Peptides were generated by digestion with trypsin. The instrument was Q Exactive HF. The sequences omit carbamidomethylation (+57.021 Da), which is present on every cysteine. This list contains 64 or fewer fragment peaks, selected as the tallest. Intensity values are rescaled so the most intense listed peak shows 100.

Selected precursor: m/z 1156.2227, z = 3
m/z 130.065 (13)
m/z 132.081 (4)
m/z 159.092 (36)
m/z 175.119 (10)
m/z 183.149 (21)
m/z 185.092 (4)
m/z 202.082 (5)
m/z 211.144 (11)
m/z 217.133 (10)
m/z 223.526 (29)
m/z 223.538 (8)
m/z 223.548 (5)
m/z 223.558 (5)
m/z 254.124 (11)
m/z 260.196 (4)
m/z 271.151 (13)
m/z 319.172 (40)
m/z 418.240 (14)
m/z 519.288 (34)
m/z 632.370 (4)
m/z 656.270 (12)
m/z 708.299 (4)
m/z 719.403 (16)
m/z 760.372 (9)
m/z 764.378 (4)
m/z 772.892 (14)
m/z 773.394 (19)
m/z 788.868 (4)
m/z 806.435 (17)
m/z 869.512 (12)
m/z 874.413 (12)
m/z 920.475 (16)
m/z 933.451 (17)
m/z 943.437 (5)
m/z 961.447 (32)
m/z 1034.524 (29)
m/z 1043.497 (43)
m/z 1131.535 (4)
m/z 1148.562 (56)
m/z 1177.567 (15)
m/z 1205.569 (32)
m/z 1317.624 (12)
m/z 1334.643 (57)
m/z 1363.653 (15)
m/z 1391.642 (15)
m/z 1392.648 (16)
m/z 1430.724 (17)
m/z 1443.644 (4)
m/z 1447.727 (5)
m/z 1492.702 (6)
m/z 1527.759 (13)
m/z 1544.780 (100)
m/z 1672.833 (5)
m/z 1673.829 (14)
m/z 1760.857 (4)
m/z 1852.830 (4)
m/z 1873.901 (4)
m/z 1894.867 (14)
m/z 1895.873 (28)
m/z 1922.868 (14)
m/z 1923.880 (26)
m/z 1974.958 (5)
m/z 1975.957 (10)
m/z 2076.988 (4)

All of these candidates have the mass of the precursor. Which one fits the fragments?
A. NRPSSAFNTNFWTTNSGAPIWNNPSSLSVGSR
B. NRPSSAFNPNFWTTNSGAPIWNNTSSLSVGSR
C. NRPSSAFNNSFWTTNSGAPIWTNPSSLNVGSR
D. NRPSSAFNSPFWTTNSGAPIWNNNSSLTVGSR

D, i.e. NRPSSAFNSPFWTTNSGAPIWNNNSSLTVGSR.

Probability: 0.99
Ion assignments:
| m/z | ion |
|---|---|
| 159.092 | imm W |
| 175.119 | y1 |
| 183.149 | int PI-CO |
| 185.092 | int PS |
| 202.082 | int NS |
| 211.144 | int PI |
| 254.124 | b2-NH3 |
| 271.151 | b2 |
| 319.172 | y3 |
| 418.240 | y4 |
| 519.288 | y5 |
| 632.370 | y6 |
| 719.403 | y7 |
| 760.372 | b7 |
| 764.378 | y14-NH3²⁺ |
| 772.892 | y14²⁺ |
| 773.394 | y14²⁺ iso1 |
| 788.868 | b14-NH3²⁺ |
| 806.435 | y8 |
| 874.413 | b8 |
| 920.475 | y9 |
| 933.451 | a9 |
| 943.437 | b9-H2O |
| 961.447 | b9 |
| 1034.524 | y10 |
| 1148.562 | y11 |
| 1177.567 | a11 |
| 1205.569 | b11 |
| 1317.624 | y12-NH3 |
| 1334.643 | y12 |
| 1363.653 | a12 |
| 1391.642 | b12 |
| 1392.648 | b12 iso1 |
| 1447.727 | y13 |
| 1492.702 | b13 |
| 1527.759 | y14-NH3 |
| 1544.780 | y14 |
| 1672.833 | y16 |
| 1873.901 | y18 |
| 1894.867 | a18 |
| 1895.873 | a18 iso1 |
| 1922.868 | b18 |
| 1923.880 | b18 iso1 |
| 1974.958 | y19 |
| 1975.957 | y19 iso1 |